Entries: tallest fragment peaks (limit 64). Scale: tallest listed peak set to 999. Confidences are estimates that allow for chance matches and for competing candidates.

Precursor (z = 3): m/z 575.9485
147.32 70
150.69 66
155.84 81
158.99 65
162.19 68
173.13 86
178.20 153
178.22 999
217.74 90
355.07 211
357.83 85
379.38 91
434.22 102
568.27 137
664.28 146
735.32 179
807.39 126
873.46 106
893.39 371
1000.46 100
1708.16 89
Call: LSNLYK(+114.04)SAADDSEAK
How sure: 90%
Other candidates: none close
PTMs: a diglycine remnant of ubiquitin on K6
Chemical formula: C72H116N20O29
Error: +1.1 ppm
Share of listed intensity explained: 30%
Cleavages seen: 5 of 14
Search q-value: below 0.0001
From protein: Nucleoprotein TPR (TPR, P12270)
Position in protein: 285-299
Protein's organism: Homo sapiens
Residues the ladder does not order: L1-Y5, S7-A8, S12-K15
Peak labels: a2 (173.13), y4 (434.22), y10++ (568.27), y6 (664.28), y7 (735.32), y9 (893.39)

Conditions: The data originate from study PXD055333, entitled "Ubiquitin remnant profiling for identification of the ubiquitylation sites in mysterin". Sample species: Homo sapiens. enzyme=trypsin. Spectra were recorded on Orbitrap Fusion Lumos using HCD fragmentation.